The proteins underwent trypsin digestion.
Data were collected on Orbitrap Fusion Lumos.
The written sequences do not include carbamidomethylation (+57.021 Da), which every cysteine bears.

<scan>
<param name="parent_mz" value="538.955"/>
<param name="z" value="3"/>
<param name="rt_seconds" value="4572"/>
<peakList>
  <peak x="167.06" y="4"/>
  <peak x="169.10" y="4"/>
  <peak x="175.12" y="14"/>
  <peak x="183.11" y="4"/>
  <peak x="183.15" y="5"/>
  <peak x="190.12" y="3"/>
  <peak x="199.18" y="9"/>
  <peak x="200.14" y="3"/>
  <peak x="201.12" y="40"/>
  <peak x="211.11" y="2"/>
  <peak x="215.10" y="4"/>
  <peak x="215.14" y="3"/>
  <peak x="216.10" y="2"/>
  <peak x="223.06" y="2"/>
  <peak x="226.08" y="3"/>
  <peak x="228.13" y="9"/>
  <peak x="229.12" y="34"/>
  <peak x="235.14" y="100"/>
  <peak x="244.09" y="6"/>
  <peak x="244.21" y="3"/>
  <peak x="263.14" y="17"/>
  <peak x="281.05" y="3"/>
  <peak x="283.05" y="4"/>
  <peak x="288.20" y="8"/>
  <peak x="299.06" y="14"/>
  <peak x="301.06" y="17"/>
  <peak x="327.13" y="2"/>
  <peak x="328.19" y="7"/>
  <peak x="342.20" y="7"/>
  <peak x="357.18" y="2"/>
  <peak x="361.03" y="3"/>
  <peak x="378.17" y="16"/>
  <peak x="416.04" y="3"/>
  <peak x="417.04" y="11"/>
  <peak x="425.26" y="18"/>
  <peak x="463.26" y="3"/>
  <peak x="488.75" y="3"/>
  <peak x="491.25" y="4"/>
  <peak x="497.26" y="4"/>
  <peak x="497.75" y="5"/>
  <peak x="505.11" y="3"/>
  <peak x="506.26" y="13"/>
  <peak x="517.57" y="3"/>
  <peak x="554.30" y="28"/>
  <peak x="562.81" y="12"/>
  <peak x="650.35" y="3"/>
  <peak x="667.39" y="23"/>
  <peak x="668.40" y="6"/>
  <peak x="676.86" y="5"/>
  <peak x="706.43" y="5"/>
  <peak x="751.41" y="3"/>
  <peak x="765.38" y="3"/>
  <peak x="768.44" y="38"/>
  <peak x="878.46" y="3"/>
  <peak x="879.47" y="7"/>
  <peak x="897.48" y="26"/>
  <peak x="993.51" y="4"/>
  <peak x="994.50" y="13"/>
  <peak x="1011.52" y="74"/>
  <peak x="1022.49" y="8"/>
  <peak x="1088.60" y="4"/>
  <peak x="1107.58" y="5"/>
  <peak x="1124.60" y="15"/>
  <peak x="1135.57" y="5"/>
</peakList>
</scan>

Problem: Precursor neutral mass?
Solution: 1613.843 Da, obtained as 3 × (m/z − 1.00728).

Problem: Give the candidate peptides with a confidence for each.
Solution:
#1 YVDLINETIEHLR - 0.99

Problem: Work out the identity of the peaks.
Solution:
y1 175.12
y2 288.20
y3 425.26
y4 554.30
y5 667.39
y6 768.44
y7 897.48
y8 1011.52
y8^2+ 506.26
y9 1124.60
y9^2+ 562.81
y11^2+ 676.86
b2 263.14
b3 378.17
b4 491.25
y6-NH3 751.41
y7-H2O 879.47
y8-H2O 993.51
y8-NH3 994.50
y8-H2O^2+ 497.26
y8-NH3^2+ 497.75
y9-NH3 1107.58
a2 235.14
a4 463.26
internal-IN-CO 200.14
internal-DL-CO 201.12
internal-VD 215.10
internal-TI 215.14
internal-NE-CO 216.10
internal-NE-H2O 226.08
internal-IN 228.13
internal-DL 229.12
internal-NE 244.09
internal-VDL 328.19
internal-DLI 342.20
internal-INE 357.18

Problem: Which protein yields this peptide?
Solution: Cullin, putative (EHI_118180, C4LZ01), residues 692 to 704.

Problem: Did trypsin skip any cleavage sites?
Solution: It has none.

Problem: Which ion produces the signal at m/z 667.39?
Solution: It is y5 at m/z 667.39: the last 5 residues (IEHLR), charge 1+.